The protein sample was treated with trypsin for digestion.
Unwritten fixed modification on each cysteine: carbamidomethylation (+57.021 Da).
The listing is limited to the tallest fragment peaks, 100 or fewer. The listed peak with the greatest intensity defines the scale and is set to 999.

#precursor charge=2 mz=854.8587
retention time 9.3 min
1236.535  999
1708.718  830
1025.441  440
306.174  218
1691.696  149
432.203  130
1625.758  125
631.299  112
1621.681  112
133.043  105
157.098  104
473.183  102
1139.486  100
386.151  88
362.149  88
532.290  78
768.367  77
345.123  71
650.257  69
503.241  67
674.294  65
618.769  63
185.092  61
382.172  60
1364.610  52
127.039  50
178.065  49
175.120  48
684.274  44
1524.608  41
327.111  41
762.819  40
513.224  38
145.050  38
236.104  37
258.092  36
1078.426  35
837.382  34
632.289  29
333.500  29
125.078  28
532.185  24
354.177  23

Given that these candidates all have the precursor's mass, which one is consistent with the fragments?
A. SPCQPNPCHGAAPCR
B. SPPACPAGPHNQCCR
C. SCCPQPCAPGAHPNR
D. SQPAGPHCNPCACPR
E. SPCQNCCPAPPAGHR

Candidate A. Counting the matched b and y ions gives 19 for A, 5 for B, 2 for C, 4 for D and 10 for E.

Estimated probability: 0.99
Annotated peaks:
  1236.535 y11
  1708.718 precursor
  1025.441 y9
  432.203 y3
  631.299 y6
  1621.681 y14
  133.043 imm C(cam)
  157.098 a2
  473.183 b4
  1139.486 y10
  386.151 int PCQ
  768.367 y7
  345.123 b3
  503.241 y4
  674.294 y12-NH3++
  618.769 y11++
  185.092 b2
  1364.610 y12
  175.120 y1
  684.274 b6
  1524.608 y13
  327.111 b3-H2O
  762.819 y13++
  513.224 y9++
  258.092 int PC
  1078.426 b9